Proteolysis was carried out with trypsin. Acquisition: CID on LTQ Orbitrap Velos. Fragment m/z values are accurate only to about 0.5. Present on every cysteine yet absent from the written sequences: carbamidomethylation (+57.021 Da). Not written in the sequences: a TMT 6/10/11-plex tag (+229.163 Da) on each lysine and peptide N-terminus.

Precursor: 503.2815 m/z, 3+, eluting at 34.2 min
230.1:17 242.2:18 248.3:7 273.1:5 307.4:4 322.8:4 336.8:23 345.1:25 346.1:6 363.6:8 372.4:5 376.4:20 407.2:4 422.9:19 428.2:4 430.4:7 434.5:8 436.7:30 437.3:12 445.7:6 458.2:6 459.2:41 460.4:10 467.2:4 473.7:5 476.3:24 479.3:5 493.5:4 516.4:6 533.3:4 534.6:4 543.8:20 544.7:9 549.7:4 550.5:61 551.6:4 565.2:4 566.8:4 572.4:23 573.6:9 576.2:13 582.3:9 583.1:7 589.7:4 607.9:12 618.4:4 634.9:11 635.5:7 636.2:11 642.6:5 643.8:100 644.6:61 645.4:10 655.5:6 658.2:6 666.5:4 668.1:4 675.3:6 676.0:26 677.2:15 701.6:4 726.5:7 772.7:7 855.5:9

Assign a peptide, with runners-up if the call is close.
DNGRAELM(+15.99)K [almost certain, 99%]

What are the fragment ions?
* 459.2 = b2
* 436.7 = b6++
* 345.1 = b1
* 336.8 = b4++
* 376.4 = y1
* 636.2 = y3
* 460.4 = b2 iso1
* 582.3 = y8++
* 372.4 = b5++
* 566.8 = b8++
* 618.4 = y3-H2O

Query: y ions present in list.
y1, y3 and y8.

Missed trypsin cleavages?
The peptide has 1, after R4.

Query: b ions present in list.
b1, b2, b4, b5, b6 and b8.

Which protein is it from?
Mannan endo-1,6-alpha-mannosidase (PECAL_2P09050, A0A8J2SAQ3), residues 153 to 161; number of other genes with the same peptide: 1.